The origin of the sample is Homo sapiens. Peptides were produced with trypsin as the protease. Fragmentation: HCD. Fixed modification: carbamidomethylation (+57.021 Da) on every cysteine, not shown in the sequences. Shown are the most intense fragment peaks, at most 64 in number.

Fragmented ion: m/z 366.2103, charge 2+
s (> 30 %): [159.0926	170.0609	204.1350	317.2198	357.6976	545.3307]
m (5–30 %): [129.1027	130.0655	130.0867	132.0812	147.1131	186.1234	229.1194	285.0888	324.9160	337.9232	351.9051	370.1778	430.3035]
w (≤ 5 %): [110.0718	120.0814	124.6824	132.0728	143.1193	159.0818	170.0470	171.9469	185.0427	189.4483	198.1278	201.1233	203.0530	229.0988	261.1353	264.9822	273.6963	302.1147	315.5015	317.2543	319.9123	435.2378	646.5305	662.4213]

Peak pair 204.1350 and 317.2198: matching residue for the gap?
The residue matching the gap of 113.0848 is leucine or isoleucine (L/I), residue mass 113.0841.

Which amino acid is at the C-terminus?
Lysine, written K.

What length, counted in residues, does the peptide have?
It has 6 residues.

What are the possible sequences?
WDILGK
Estimated confidence: 98%

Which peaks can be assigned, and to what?
y1-H2O (129.1027), y1-NH3 (130.0867), y1 (147.1131), immonium W (159.0926), y2-H2O (186.1234), internal-DI-CO (201.1233), y2 (204.1350), internal-DI (229.1194), b2 (302.1147), y3 (317.2198), precursor-NH3²⁺ (357.6976), y4 (430.3035), y5 (545.3307)